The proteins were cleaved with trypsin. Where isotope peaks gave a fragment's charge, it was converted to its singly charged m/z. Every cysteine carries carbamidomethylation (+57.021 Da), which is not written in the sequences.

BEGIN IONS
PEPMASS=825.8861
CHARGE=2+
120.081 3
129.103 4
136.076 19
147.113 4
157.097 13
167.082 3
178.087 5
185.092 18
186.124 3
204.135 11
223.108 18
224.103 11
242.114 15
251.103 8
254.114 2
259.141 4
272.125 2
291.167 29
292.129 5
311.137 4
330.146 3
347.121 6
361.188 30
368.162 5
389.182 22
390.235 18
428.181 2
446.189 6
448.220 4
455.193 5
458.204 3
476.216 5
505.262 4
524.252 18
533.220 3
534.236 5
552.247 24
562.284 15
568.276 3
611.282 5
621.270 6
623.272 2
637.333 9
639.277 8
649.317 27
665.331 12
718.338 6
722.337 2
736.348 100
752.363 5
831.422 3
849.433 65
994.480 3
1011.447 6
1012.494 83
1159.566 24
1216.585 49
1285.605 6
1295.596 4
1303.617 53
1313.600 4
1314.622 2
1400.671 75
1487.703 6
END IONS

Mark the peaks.
147.113	y1
204.135	y2
291.167	y3
390.235	y4
505.262	y5
562.284	y6
649.317	y7
736.348	y8
849.433	y9
1012.494	y10
1159.566	y11
1216.585	y12
1303.617	y13
1400.671	y14
1487.703	y15
251.103	b2
639.277	b6
129.103	y1-H2O
186.124	y2-H2O
718.338	y8-H2O
831.422	y9-H2O
994.480	y10-H2O
1285.605	y13-H2O
330.146	b3-H2O
621.270	b6-H2O
223.108	a2
611.282	a6
157.097	int(SP-CO)
167.082	int(SP-H2O)
185.092	int(SP)
224.103	int(PSG-H2O)
242.114	int(PSG)
254.114	int(SPS-H2O)
272.125	int(SPS)
292.129	int(SGF)
311.137	int(FY)
347.121	int(SSGD)
368.162	int(GFY)
389.182	int(PSGF)
455.193	int(SGFY)
552.247	int(PSGFY)
665.331	int(PSGFYI)
120.081	imm. F
136.076	imm. Y

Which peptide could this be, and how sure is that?
YSPSGFYISSGDVSGK
How sure: very high, 99%

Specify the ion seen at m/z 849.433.
The peak at m/z 849.433 belongs to y9, i.e. the last 9 residues (ISSGDVSGK), charge 1+.

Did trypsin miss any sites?
Zero.

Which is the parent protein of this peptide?
Actin-interacting protein 1 (LOC113501771, A0A7E5WEF2, Trichoplusia ni), residues 72 to 87; number of other genes with the same peptide: 1.

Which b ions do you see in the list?
b2 and b6.